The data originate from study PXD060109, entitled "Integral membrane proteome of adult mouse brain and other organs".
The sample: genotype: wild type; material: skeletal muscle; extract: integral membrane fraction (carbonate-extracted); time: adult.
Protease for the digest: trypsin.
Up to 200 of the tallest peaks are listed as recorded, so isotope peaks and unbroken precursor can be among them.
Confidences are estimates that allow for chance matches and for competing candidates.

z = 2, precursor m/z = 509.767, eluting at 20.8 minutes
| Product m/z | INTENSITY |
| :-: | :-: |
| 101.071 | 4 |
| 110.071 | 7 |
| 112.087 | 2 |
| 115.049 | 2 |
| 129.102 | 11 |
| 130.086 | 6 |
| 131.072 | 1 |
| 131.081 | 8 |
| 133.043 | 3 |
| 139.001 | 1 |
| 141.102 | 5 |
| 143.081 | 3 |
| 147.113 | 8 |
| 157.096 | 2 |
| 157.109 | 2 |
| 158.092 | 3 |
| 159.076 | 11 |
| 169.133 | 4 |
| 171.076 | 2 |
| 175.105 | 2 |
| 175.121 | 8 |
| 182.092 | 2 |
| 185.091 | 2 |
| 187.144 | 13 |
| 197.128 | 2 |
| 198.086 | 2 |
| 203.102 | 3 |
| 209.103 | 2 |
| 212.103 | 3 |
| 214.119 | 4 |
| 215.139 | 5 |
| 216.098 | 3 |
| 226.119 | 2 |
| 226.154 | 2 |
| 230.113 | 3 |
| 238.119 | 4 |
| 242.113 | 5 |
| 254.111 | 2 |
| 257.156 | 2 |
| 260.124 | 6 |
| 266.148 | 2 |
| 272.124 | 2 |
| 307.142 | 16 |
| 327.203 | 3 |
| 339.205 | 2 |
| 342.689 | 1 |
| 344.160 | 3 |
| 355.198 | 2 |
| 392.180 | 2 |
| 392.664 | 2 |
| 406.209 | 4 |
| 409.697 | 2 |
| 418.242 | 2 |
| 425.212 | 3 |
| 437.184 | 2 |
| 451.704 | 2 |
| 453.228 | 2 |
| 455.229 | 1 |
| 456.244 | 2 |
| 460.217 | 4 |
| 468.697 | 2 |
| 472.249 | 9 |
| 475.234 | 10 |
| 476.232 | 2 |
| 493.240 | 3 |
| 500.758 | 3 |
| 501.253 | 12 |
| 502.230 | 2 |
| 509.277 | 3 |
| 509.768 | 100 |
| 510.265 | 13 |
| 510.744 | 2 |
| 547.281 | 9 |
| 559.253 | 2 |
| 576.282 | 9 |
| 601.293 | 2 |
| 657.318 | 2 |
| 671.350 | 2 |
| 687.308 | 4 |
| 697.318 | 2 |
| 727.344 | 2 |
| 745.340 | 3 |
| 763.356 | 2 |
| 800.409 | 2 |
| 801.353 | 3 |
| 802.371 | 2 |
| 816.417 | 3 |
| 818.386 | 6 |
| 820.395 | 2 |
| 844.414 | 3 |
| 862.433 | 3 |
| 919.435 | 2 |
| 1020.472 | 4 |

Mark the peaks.
112.09 = imm. R-NH3; 157.11 = y1-H2O+; 158.09 = y1-NH3+; 175.12 = y1+; 257.16 = y2-NH3+; 418.24 = y4+; 455.23 = b4-NH3+; 472.25 = b4+; 500.76 = p-H2O++; 501.25 = p-NH3++; 509.77 = p++; 510.27 = p++ iso1; 547.28 = y5+; 601.29 = b5+; 727.34 = b7-H2O+; 745.34 = b7+; 763.36 = y7+; 816.42 = a8+; 844.41 = b8+; 862.43 = y8+

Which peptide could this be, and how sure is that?
RVTDEGSVR
Confidence: firm
Also possible: -

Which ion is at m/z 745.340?
m/z 745.340 is due to b7+, that is, the first 7 residues (RVTDEGS), charge 1+.

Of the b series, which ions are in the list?
b4, b5, b7 and b8.

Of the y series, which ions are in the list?
y1, y4, y5, y7 and y8.

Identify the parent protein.
Synaptopodin 2-like protein (Synpo2l, Q8BWB1), residues 83 to 91.